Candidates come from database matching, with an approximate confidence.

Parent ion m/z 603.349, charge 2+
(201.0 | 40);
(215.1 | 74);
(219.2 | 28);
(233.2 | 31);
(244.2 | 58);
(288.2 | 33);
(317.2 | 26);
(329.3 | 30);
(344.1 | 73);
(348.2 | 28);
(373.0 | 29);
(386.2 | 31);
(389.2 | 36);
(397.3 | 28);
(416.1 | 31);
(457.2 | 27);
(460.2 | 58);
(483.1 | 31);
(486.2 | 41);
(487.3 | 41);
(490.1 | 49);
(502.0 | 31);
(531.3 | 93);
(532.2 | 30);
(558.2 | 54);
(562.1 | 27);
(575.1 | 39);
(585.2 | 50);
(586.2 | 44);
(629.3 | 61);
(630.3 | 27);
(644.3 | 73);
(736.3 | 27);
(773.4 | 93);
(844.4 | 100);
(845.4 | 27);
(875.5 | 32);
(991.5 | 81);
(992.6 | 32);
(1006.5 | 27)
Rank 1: LTFAEIAATLR
Posterior probability: 0.99
Not ruled out: -
Modified residues: none
Formula: C55H92N14O16
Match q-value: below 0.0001
Protein match: Resolvase homolog YneB (yneB, Q45057)
Species: Bacillus subtilis
Neutral mass: 1204.683 Da
Order not fixed by the main ion series: L1-T2, L10-R11
Matched peaks: b2 215.1 | y2 288.2 | b3-H2O 344.1 | y3 389.2 | y4 460.2 | y5 531.3 | y5+i 532.2 | y6 644.3 | y7 773.4 | y8 844.4 | y8+i 845.4 | y9 991.5 | y9+i 992.6

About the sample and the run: In terms of species, the sample is from Bacillus subtilis subsp. subtilis NCIB 3610 = ATCC 6051 = DSM 10. Sample conditions: strain: NCIB 3610; material: pellicle biofilm cells; time: 32 h. Digestion enzyme: trypsin. The fragmentation method was HCD. Fragment tolerance: 0.5 m/z.